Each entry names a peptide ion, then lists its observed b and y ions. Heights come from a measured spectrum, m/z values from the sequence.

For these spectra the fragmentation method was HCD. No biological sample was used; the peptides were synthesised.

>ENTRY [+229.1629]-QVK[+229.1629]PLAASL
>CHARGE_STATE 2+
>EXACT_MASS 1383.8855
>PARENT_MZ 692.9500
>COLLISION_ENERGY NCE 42
mz	abundance	assignment
132.10	70	y1
219.13	180	y2
290.17	10	y3
358.23	999	b1
361.21	10	y4
456.31	200	b4^2
457.30	440	b2
512.85	769	b5^2
548.37	689	b6^2
571.34	80	y6
583.89	230	b7^2
627.40	80	b8^2
814.56	90	b3
911.61	30	b4
928.60	70	y7
1024.69	20	b5
1027.67	30	y8
1095.73	20	b6

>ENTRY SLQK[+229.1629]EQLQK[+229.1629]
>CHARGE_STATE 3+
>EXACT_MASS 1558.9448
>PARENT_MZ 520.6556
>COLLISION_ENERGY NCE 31
mz	abundance	assignment
201.12	210	b2
252.67	40	y2^2
309.21	50	y3^2
329.18	70	b3
343.72	120	b4^2
373.24	30	y4^2
376.28	599	y1
408.24	120	b5^2
472.27	90	b6^2
504.33	999	y2
528.82	80	b7^2
616.39	420	y6^2
617.42	759	y3
680.42	260	y7^2
686.44	110	b4
745.48	170	y4
815.48	160	b5
874.52	120	y5
943.54	80	b6
1056.63	30	b7

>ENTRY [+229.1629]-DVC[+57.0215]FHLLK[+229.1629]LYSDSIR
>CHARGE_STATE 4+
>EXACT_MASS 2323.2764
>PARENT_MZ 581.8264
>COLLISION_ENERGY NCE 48
mz	abundance	assignment
175.12	669	y1
288.20	70	y2
345.20	899	b1
375.24	729	y3
444.27	689	b2
444.72	230	b5^2
490.26	40	y4
491.29	60	b8^3
501.26	40	b6^2
528.98	10	b9^3
557.80	20	b7^2
577.29	180	y5
604.30	999	b3
605.85	70	y8^2
662.40	100	y9^2
718.94	60	y10^2
740.36	80	y6
751.36	400	b4
853.44	80	y7
888.42	40	b5

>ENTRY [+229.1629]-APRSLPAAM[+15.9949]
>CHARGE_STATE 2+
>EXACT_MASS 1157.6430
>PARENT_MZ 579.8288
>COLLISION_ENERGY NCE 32
mz	abundance	assignment
166.05	250	y1
237.09	230	y2
301.21	260	b1
308.13	20	y3
321.20	90	b4^2
377.74	210	b5^2
405.18	300	y4
426.27	100	b6^2
461.79	420	b7^2
497.31	999	b8^2
518.26	30	y5
554.36	50	b3
641.39	50	b4
754.48	120	b5
858.45	160	y8
922.57	130	b7
993.60	160	b8

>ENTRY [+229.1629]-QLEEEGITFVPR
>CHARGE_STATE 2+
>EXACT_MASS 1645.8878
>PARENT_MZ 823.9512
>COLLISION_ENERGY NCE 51
mz	abundance	assignment
175.12	659	y1
272.17	430	y2
358.23	999	b1
371.24	40	y3
471.31	440	b2
518.31	40	y4
600.36	450	b3
619.36	20	y5
729.40	360	b4
789.46	40	y7
858.44	240	b5
915.46	420	b6
1028.55	30	b7

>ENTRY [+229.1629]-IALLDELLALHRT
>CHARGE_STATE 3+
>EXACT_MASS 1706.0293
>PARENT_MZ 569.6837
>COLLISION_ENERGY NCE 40
mz	abundance	assignment
207.12	60	y3^2
263.66	60	y4^2
276.17	130	y2
299.18	70	y5^2
343.25	220	b1
355.72	40	y6^2
413.23	350	y3
414.29	519	b2
526.31	410	y4
527.38	829	b3
597.35	859	y5
640.46	360	b4
710.43	619	y6
755.49	999	b5
823.51	120	y7
884.53	949	b6
952.56	50	y8
997.61	190	b7
1067.58	50	y9
1110.70	30	b8
1181.73	20	b9

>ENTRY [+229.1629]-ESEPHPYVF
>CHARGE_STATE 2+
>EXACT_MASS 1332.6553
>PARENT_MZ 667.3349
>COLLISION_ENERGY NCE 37
mz	abundance	assignment
166.09	30	y1
265.15	60	y2
359.21	120	b1
405.20	529	b5^2
446.24	140	b2
453.73	100	b6^2
525.27	70	y4
535.26	120	b7^2
575.29	999	b3
584.80	20	b8^2
672.34	599	b4
759.38	10	y6
809.40	639	b5

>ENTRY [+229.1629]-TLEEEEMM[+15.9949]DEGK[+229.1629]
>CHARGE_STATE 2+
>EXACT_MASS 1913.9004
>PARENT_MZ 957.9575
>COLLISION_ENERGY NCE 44
mz	abundance	assignment
331.22	999	b1
376.28	260	y1
433.30	500	y2
444.30	460	b2
562.34	490	y3
573.34	669	b3
677.37	170	y4
702.39	490	b4
831.43	509	b5
960.47	420	b6
1091.51	50	b7

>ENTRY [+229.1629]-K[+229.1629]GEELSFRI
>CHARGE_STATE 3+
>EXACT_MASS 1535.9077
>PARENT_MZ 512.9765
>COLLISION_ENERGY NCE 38
mz	abundance	assignment
132.10	170	y1
288.20	40	y2
294.22	190	b1^2
322.73	50	b2^2
387.25	320	b3^2
435.27	60	y3
451.77	749	b4^2
508.31	549	b5^2
522.30	330	y4
551.83	999	b6^2
625.36	370	b7^2
764.43	190	y6
902.53	40	b4
950.49	70	y8

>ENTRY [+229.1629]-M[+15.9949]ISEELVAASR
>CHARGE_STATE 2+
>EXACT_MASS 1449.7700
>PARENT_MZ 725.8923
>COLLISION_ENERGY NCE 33
mz	abundance	assignment
175.12	919	y1
262.15	80	y2
333.19	160	y3
377.21	350	b1
404.23	160	y4
490.29	150	b2
503.29	80	y5
577.32	50	b3
616.38	450	y6
706.36	90	b4
745.42	420	y7
835.41	370	b5
874.46	330	y8
948.49	440	b6
961.49	859	y9
1047.56	210	b7
1074.58	999	y10
1118.60	140	b8
1189.63	50	b9
1276.67	80	b10

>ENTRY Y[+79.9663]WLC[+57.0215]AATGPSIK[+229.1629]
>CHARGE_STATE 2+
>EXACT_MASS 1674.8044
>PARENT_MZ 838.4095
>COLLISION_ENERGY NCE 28
mz	abundance	assignment
376.28	579	y1
430.12	619	b2
489.36	90	y2
543.20	270	b3
567.31	130	y9^2
623.85	270	y10^2
673.44	639	y4
703.23	150	b4
730.47	969	y5
774.27	170	b5
831.51	999	y6
845.31	250	b6
902.55	539	y7
946.35	100	b7
973.59	490	y8
1003.37	60	b8
1133.62	270	y9

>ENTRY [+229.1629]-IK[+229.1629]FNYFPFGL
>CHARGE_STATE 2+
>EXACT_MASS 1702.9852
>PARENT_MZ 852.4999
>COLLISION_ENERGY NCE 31
mz	abundance	assignment
189.12	20	y2
336.19	90	y3
343.25	70	b1
433.24	460	y4
562.85	460	b5^2
580.31	70	y5
636.38	999	b6^2
684.91	100	b7^2
700.51	30	b2
758.44	180	b8^2
786.95	130	b9^2
847.58	20	b3
961.62	70	b4
1124.69	120	b5
1271.76	210	b6

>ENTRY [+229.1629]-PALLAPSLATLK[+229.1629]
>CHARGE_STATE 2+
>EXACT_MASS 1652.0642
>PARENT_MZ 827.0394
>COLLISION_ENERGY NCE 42
mz	abundance	assignment
327.22	40	b1
376.28	470	y1
398.26	899	b2
489.36	210	y2
511.34	999	b3
590.41	210	y3
624.43	709	b4
661.44	130	y4
695.47	420	b5
774.53	50	y5
861.56	60	y6
879.55	50	b7
958.61	310	y7
992.63	30	b8
1029.65	100	y8
1063.67	30	b9
1142.73	40	y9
1164.72	10	b10
1255.82	10	y10

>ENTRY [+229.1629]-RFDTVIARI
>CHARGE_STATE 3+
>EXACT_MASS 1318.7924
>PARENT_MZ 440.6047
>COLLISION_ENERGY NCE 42
mz	abundance	assignment
132.10	40	y1
193.64	200	b1^2
267.17	20	b2^2
288.20	30	y2
324.69	999	b3^2
359.24	529	y3
375.21	240	b4^2
386.27	50	b1
424.75	150	b5^2
472.32	260	y4
481.29	80	b6^2
516.81	60	b7^2
533.34	30	b2
571.39	50	y5
648.37	60	b3
672.44	110	y6
749.41	30	b4
848.48	80	b5